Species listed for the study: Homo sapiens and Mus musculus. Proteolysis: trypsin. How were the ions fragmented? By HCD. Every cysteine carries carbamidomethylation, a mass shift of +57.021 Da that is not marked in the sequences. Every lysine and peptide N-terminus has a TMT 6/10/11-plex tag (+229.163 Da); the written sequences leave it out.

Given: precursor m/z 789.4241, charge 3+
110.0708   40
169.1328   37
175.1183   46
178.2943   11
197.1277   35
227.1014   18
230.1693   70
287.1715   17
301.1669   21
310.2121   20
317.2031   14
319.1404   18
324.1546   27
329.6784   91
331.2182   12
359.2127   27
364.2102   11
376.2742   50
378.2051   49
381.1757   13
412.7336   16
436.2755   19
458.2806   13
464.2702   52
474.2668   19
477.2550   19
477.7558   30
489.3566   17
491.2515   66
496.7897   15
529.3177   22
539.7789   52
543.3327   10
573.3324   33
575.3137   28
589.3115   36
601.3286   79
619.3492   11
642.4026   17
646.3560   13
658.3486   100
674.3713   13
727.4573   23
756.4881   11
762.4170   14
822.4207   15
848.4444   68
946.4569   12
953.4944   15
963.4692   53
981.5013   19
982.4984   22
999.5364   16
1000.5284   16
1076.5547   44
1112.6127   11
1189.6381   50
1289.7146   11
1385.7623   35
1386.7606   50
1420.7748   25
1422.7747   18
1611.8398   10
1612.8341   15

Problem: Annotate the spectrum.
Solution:
658.3486,b4
329.6784,b4++
601.3286,b3
230.1693,cleaved tag
848.4444,y8
491.2515,b7++
963.4692,y9
464.2702,b2
539.7789,b8++
1386.7606,y13 M+1
1189.6381,y11
378.2051,b5++
175.1183,y1
1076.5547,y10
110.0708,H immonium
169.1328,internal PV-CO
589.3115,b9++
1385.7623,y13
197.1277,internal PV
573.3324,a3
324.1546,internal PPE
982.4984,b7 M+1
301.1669,b3++
310.2121,internal PVL
436.2755,a2
981.5013,b7
474.2668,y4
227.1014,internal PE
953.4944,a7
1612.8341,y15 M+1
317.2031,b1
381.1757,internal GPPE
1611.8398,y15

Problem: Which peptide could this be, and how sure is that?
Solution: SFHGPPEPVLLDSSSILADR [99%]

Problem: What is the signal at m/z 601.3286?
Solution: mz=601.3286; ion=b3; description=the first 3 residues (SFH), charge 1+